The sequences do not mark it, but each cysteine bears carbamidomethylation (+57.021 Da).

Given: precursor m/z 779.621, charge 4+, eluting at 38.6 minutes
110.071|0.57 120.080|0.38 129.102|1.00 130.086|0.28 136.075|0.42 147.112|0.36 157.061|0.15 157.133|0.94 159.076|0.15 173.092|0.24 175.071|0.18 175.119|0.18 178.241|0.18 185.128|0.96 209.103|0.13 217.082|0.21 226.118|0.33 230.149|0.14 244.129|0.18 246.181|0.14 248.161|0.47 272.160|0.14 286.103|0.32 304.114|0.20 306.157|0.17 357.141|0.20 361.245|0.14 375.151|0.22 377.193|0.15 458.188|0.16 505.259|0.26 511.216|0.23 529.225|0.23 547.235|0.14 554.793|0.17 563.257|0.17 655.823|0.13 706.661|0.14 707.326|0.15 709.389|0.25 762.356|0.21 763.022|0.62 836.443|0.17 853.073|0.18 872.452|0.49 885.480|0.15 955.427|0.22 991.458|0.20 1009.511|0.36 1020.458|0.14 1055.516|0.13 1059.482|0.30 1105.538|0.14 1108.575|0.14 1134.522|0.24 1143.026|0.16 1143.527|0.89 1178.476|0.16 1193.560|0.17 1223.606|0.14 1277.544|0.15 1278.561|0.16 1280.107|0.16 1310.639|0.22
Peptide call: IASSEATAVPAH[+15.9949]AGESYFSDVHYNSFITK
Match confidence: 45%
Alternatives: IASSEATAVP[+15.9949]AHAGESYFSDVHYNSFITK (5%); something else (50%)
The fragments leave the site open.
Observed mass: 3114.455 Da
What each peak is, taking the likeliest candidate: 110.071 -> imm H, 120.080 -> imm F, 129.102 -> y1-H2O, 130.086 -> y1-NH3, 136.075 -> imm Y, 147.112 -> y1, 157.061 -> SS-H2O internal, 157.133 -> a2, 159.076 -> AS internal, 173.092 -> AT internal, 175.071 -> SS internal, 185.128 -> b2, 217.082 -> SE internal, 226.118 -> ATA-H2O internal, 230.149 -> y2-H2O, 244.129 -> ATA internal, 248.161 -> y2, 272.160 -> b3, 286.103 -> SSE-H2O internal, 304.114 -> SSE internal, 361.245 -> y3, 375.151 -> ASSE internal, 505.259 -> y8^2, 554.793 -> y9^2, 655.823 -> y11^2, 706.661 -> y18^3, 709.389 -> y6, 853.073 -> y23^3, 872.452 -> y7, 1009.511 -> y8, 1059.482 -> y18^2, 1108.575 -> y9, 1134.522 -> y20-H2O^2, 1143.527 -> y20^2, 1223.606 -> y10, 1310.639 -> y11

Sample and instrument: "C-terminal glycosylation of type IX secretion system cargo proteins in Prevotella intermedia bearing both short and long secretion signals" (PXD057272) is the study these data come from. The biological source of the sample is Prevotella intermedia ATCC 25611 = DSM 20706. The sample: strain: ATCC 25611; medium: brain-heart infusion and tryptic soy broth with hemin, vitamin K and cysteine; time: 24 h growth. The protease used was trypsin. Analysis was carried out on Orbitrap Fusion Lumos.